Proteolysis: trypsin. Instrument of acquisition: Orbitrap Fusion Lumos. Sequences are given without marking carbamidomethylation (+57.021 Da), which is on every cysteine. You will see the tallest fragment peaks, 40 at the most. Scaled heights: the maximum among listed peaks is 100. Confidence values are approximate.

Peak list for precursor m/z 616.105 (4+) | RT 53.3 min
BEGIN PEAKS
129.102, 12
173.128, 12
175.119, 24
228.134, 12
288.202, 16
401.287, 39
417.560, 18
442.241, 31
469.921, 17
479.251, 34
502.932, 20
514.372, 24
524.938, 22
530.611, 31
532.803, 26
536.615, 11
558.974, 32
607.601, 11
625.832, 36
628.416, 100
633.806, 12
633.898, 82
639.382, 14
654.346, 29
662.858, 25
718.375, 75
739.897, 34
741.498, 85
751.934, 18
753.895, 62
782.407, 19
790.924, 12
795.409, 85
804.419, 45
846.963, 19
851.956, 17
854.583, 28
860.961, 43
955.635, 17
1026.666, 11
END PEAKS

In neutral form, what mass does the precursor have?
2460.391 Da, i.e. (m/z − 1.00728) × 4.

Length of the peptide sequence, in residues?
Residue count: 22.

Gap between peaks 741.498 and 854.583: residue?
Gap 113.085: leucine or isoleucine (L/I), residue mass 113.084.

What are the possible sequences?
LRTATLRHDADGQATLLNLLLR
Confidence in the match: high

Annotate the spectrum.
y1 (175.119) | int. LN (228.134) | y2 (288.202) | y3 (401.287) | b11(3+) (417.560) | b13(3+) (479.251) | b14(3+) (502.932) | y4 (514.372) | b9(2+) (532.803) | b15(3+) (536.615) | b11(2+) (625.832) | y5 (628.416) | b6-17 (639.382) | b12(2+) (654.346) | b13(2+) (718.375) | y6 (741.498) | b14(2+) (753.895) | b15-18(2+) (795.409) | b15(2+) (804.419) | b16-18(2+) (851.956) | y7 (854.583) | b16(2+) (860.961) | y8 (955.635) | y9 (1026.666)

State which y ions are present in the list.
y1, y2, y3, y4, y5, y6, y7, y8 and y9.

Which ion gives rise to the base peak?
m/z: 628.416 | Ion: y5 | Description: the last 5 residues (NLLLR), charge 1+